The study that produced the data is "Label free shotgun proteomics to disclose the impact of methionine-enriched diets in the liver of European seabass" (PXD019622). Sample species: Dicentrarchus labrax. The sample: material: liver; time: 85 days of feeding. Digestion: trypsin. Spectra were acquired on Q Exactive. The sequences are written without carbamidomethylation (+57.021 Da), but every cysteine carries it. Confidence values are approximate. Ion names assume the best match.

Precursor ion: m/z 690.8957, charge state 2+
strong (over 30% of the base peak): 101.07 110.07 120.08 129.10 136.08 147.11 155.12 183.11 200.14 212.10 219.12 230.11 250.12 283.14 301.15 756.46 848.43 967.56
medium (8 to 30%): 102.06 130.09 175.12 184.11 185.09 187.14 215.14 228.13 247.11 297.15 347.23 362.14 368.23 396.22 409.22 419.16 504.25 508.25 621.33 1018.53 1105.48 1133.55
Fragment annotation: 147.11 is y1, 347.23 is y3, 756.46 is y7, 967.56 is y9, 230.11 is b2, 301.15 is b3, 129.10 is y1-H2O, 130.09 is y1-NH3, 212.10 is b2-H2O, 283.14 is b3-H2O, 396.22 is b4-H2O, 101.07 is a1, 297.15 is internal PAQ, 508.25 is internal PNPAQ, 621.33 is internal PNPAQI
Interpretation: QTALPNPAQILSK (confidence 0.99)
Mods: none
Bond coverage: 6 of 12
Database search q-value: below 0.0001
Protein match: NADH dehydrogenase [ubiquinone] 1 beta subcomplex subunit 10 (ndufb10, A0A8C4ETK5)
Protein positions: 23-35